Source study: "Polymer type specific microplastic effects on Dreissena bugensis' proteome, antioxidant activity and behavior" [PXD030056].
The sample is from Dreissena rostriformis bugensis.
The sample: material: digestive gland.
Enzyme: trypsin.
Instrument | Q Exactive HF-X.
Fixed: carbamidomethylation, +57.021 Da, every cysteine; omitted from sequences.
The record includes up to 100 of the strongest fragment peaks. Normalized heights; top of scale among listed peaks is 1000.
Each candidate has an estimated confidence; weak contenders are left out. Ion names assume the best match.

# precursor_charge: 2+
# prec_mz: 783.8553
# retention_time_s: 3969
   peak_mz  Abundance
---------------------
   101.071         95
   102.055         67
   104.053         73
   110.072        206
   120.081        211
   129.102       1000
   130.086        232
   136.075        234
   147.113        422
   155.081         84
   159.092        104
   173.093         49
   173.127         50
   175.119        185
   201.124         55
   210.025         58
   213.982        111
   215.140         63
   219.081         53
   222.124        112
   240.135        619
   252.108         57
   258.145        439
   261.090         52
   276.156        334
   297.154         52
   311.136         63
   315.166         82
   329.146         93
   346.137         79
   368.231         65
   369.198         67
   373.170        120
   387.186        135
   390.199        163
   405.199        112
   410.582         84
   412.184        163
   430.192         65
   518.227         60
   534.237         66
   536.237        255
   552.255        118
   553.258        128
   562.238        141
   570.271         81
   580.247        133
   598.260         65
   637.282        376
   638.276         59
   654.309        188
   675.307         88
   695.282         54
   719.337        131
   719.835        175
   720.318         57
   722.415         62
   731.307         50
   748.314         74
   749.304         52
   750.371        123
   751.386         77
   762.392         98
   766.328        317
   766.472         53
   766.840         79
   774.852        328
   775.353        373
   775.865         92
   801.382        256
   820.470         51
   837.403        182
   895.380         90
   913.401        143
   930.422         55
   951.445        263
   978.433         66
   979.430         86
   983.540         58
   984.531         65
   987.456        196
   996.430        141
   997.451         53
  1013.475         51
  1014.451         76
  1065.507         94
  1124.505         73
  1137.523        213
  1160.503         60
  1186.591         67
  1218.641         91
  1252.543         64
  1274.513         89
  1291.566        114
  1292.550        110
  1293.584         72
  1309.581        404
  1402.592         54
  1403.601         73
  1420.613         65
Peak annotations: a1 = 102.055, M immonium = 104.053, y1-18 = 129.102, y1-17 = 130.086, y1 = 147.113, W immonium = 159.092, internal SL-28 = 173.127, internal SL = 201.124, internal LT = 215.140, b2-18 = 240.135, b2 = 258.145, internal ME = 261.090, y2 = 276.156, b3-18 = 297.154, b3 = 315.166, y3-18 = 387.186, y3 = 405.199, b4-18 = 412.184, b4 = 430.192, y4-18 = 518.227, y4 = 536.237, b5-18 = 598.260, y5 = 637.282, y12^2 = 719.337, y12^2+i = 719.835, y6 = 750.371, parent-18^2 = 774.852, parent-17^2 = 775.353, y7 = 837.403, b8-17 = 913.401, b8 = 930.422, y8 = 951.445, b9-18 = 1013.475, b9-17 = 1014.451, y9 = 1137.523, y10 = 1252.543, b11 = 1291.566, y11-17 = 1292.550, y11 = 1309.581, b12-18 = 1402.592, b12-18+i = 1403.601, b12 = 1420.613
Candidates, best first:
- EKGDWNSLTMEEK (prob. 0.99)
Mods: none; Formula: C66H103N17O25S; Calculated monoisotopic mass: 1565.7032 Da; Bond coverage: 12 of 12; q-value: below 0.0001; Residues whose order the peaks leave open: none